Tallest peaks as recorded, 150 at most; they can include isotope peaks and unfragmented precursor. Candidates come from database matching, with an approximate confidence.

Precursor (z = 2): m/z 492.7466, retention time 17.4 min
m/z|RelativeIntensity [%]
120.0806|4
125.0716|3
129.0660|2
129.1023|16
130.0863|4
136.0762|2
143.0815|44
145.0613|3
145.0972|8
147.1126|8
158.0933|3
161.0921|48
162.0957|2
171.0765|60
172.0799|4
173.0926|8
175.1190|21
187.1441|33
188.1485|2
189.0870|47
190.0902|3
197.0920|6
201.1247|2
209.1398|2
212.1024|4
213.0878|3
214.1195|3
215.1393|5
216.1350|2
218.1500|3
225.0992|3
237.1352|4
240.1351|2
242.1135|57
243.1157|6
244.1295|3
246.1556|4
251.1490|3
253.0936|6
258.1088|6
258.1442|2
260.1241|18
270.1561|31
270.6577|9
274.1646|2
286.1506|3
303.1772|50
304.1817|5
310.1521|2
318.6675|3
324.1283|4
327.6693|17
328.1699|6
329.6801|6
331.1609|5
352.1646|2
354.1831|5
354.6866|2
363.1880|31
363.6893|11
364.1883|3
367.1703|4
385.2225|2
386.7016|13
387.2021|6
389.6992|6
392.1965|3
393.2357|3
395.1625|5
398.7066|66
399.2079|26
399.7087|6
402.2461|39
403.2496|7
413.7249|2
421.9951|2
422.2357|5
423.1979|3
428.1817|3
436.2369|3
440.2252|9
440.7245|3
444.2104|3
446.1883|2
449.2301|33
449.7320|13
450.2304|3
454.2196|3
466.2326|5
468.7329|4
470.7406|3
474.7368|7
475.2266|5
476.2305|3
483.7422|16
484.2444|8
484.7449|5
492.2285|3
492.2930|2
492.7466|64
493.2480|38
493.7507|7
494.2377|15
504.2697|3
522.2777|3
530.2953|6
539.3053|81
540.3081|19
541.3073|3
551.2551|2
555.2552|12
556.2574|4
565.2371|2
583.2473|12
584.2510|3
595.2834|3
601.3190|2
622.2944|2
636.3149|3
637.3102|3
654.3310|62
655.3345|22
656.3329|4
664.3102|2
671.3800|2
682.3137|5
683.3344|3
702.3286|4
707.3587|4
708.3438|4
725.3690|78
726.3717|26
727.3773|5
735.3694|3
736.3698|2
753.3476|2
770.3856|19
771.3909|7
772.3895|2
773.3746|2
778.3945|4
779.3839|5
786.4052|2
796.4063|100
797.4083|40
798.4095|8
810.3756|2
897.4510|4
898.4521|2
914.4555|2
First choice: STAADHVGAR
Confidence: high
Modifications: none | Molecular formula: C39H65N15O15 | Calculated mass: 983.4785 Da | Precursor error: +0.2 ppm | Cleavages seen: 9 of 9 | Taxon: Dicentrarchus labrax | Order not fixed by the main ion series: none
Assigned peaks: 796.41: y8; 539.31: y5; 725.37: y7; 398.71: y8^2; 492.75: parent^2; 654.33: y6; 171.08: b2-H2O; 242.11: b3-H2O; 303.18: y3; 161.09: a2; 189.09: b2; 143.08: AA internal; 797.41: y8 13C; 402.25: y4; 493.25: parent^2 13C; 449.23: y9^2; 270.16: y5^2; 363.19: y7^2; 399.21: y8^2 13C; 726.37: y7 13C; 655.33: y6 13C; 175.12: y1; 540.31: y5 13C; 260.12: b3; 327.67: y6^2; 483.74: parent-H2O^2; 449.73: y9^2 13C; 583.25: b6; 555.26: a6; 363.69: y7^2 13C; 270.66: y5^2 13C; 440.23: y9-H2O^2; 145.10: TA-CO internal; 484.24: parent-H2O^2 13C; 798.41: y8 13C2; 173.09: TA internal; 403.25: y4 13C; 493.75: parent^2 13C2; 328.17: y6^2 13C; 243.12: b3-H2O 13C; 399.71: y8^2 13C2; 389.70: y8-H2O^2; 258.11: AAD internal; 253.09: DH internal; 682.31: b7; 779.38: y8-NH3; 304.18: y3 13C; 354.18: y7-H2O^2; 331.16: b4; 727.38: y7 13C2; 484.74: parent-H2O^2 13C2; 246.16: y2; 707.36: y7-H2O; 897.45: y9; 708.34: y7-NH3; 324.13: ADH internal; 778.39: y8-H2O; 237.14: HV internal; 172.08: b2-H2O 13C; 656.33: y6 13C2; 556.26: a6 13C; 364.19: y7^2 13C2; 440.72: y9-H2O^2 13C; 637.31: y6-NH3; 318.67: y6-H2O^2; 522.28: y5-NH3; 584.25: b6 13C; 450.23: y9^2 13C2; 423.20: ADHV internal; 286.15: y3-NH3; 541.31: y5 13C2; 636.31: y6-H2O; 244.13: TAA internal; 225.10: DH-CO internal; 158.09: y1-NH3; 190.09: b2 13C; 428.18: b5-H2O; 352.16: DHV internal; 209.14: HV-CO internal; 446.19: b5; 565.24: b6-H2O; 898.45: y9 13C; 810.38: b9; 162.10: a2 13C; 354.69: y7-H2O^2 13C; 664.31: b7-H2O; 385.22: y4-NH3; 129.07: GA internal

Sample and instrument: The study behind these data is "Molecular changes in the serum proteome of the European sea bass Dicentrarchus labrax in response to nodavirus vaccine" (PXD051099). Taxon: Dicentrarchus labrax. Sample conditions: material: blood serum. Protease used: trypsin. Measured on Orbitrap Exploris 480.